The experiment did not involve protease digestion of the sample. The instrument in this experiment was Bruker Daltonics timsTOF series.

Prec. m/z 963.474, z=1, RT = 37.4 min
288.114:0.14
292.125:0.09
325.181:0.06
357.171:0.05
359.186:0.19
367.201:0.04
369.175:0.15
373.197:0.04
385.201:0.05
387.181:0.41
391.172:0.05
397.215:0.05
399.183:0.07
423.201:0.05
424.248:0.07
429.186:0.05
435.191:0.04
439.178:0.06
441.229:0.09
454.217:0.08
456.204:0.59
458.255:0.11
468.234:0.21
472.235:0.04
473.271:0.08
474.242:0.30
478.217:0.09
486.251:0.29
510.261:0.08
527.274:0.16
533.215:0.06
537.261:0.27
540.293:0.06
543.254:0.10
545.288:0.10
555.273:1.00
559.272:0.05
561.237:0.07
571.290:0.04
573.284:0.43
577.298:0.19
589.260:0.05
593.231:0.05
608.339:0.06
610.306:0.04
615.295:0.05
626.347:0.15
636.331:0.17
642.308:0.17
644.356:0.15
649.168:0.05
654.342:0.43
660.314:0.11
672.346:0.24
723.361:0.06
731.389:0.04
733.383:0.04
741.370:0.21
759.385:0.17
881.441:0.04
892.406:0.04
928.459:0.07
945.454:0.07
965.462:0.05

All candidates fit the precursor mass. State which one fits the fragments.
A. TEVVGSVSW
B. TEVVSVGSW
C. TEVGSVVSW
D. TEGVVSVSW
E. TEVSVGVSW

It is D, TEGVVSVSW.

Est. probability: 0.99
Annotation: 288.114 is b3; 292.125 is y2; 359.186 is a4; 369.175 is b4-H2O; 385.201 is int(EGVV); 387.181 is b4; 458.255 is a5; 468.234 is b5-H2O; 478.217 is y4; 486.251 is b5; 545.288 is a6; 555.273 is b6-H2O; 559.272 is y5-H2O; 573.284 is b6; 577.298 is y5; 644.356 is a7; 654.342 is b7-H2O; 672.346 is b7; 731.389 is a8; 733.383 is y7; 741.370 is b8-H2O; 759.385 is b8; 945.454 is precursor-H2O